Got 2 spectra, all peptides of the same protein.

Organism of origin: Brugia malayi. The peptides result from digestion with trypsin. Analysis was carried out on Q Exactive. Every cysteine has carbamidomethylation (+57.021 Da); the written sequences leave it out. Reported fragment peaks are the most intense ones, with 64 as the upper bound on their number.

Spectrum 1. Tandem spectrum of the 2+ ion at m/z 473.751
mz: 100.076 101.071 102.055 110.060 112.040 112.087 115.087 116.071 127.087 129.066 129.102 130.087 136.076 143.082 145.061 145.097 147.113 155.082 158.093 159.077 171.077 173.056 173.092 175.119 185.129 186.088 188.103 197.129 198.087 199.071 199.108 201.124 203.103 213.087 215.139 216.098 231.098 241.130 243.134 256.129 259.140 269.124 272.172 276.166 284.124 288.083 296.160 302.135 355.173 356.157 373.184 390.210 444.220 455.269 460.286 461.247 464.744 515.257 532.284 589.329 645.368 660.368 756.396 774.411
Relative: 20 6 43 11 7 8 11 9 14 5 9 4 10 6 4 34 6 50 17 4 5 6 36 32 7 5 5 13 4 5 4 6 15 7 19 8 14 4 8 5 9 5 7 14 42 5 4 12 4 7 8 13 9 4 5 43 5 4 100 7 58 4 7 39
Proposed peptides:
- ATELAANTR 0.99
Assigned peaks:
y5 532.284
y6 645.368
b2-H2O 155.082
y4 461.247
imm(E) 102.055
b3-H2O 284.124
y7 774.411
b2 173.092
a2 145.097
y1 175.119
EL-CO internal 215.139
y1-NH3 158.093
TE-CO internal 203.103
TE internal 231.098
y2 276.166
y3 390.210
b3 302.135
AA-CO internal 115.087
y4-NH3 444.220
y2-NH3 259.140
imm(R-NH3) 112.087
y3-NH3 373.184
EL internal 243.134
NT internal 216.098
LA internal 185.129
y7-H2O 756.396
TE-H2O internal 213.087
AA internal 143.082
NT-CO internal 188.103
AN internal 186.088
precursor-H2O^2 464.744
y5-NH3 515.257
NT-H2O internal 198.087

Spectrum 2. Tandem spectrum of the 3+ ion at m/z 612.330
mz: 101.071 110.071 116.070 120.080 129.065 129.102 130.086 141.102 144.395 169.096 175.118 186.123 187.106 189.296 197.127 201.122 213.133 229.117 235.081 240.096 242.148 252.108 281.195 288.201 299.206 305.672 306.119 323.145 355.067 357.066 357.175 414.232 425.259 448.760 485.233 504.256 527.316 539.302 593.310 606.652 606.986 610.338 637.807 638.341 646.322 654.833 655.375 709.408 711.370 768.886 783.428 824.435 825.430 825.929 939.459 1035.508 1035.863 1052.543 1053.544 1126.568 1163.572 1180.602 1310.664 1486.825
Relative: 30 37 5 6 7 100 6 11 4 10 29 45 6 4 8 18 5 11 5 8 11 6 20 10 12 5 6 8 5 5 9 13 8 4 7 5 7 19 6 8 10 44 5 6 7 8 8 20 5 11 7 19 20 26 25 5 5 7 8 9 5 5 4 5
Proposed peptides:
- GKIDIQQLDDVANHLR 0.99
Assigned peaks:
b2 186.123
y5 610.338
imm(H) 110.071
imm(Q) 101.071
y1 175.118
y14^2 isotope 825.929
y8 939.459
b3-H2O 281.195
y14^2 825.430
y6 709.408
y4 539.302
y7 824.435
ID-CO internal 201.122
b4 414.232
b3 299.206
y13^2 768.886
IQ internal 242.148
ID internal 229.117
b3-H2O^2 141.102
b2-NH3 169.096
precursor-NH3^3 isotope 606.986
y2 288.201
DIQ internal 357.175
b10 1126.568
ANH internal 323.145
precursor-NH3^3 606.652
y3 425.259
y11^2 654.833
y9 isotope 1053.544
b6 655.375
b5 527.316
y9 1052.543
y11-NH3^2 646.322
DIQQ internal 485.233
b7 783.428
NH internal 252.108
y5-NH3 593.310
b6-NH3 638.341
y3^2 213.133
y5^2 305.672
y10 1180.602
y10-NH3 1163.572
y12^2 711.370
y9-NH3 1035.508
b8^2 448.760

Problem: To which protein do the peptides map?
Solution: Transketolase (bma-tkt-1, A0A0K0IYT1).

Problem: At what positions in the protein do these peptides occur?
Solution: GKIDIQQLDDVANHLR (2-17), ATELAANTR (455-463).

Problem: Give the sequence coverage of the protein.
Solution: 4% of the sequence (25 out of 622 residues).